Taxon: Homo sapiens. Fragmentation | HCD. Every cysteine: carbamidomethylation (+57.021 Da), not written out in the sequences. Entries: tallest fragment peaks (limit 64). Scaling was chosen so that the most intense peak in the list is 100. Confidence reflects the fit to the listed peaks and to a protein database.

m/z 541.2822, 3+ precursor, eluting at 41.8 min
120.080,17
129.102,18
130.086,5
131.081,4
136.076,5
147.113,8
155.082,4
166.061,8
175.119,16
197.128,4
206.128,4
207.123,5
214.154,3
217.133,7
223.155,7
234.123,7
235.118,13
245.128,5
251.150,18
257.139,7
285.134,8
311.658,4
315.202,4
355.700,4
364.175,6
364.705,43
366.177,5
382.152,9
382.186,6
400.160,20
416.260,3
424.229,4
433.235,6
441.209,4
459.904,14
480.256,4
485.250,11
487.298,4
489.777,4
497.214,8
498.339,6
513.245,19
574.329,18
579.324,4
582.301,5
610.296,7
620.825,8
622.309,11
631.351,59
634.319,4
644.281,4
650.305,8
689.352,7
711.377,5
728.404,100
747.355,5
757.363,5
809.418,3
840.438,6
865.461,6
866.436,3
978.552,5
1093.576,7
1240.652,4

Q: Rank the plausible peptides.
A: {"FPHFDLHPGSAQLR": 0.99}

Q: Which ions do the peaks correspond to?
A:
175.119 → y1
416.260 → y3
487.298 → y4
574.329 → y5
631.351 → y6
728.404 → y7
364.705 → y7^2
865.461 → y8
433.235 → y8^2
978.552 → y9
489.777 → y9^2
1093.576 → y10
1240.652 → y11
620.825 → y11^2
689.352 → y12^2
459.904 → y12^3
245.128 → b2
382.186 → b3
644.281 → b5
757.363 → b6
711.377 → y7-NH3
355.700 → y7-H2O^2
424.229 → y8-H2O^2
364.175 → b3-H2O
217.133 → a2
155.082 → int. PG
207.123 → int. PH-CO
223.155 → int. LH-CO
235.118 → int. PH
251.150 → int. LH
257.139 → int. HF-CO
285.134 → int. HF
366.177 → int. DLH
400.160 → int. HFD
441.209 → int. PGSAQ
497.214 → int. PHFD
513.245 → int. HFDL
610.296 → int. PHFDL
747.355 → int. PHFDLH
120.080 → immonium F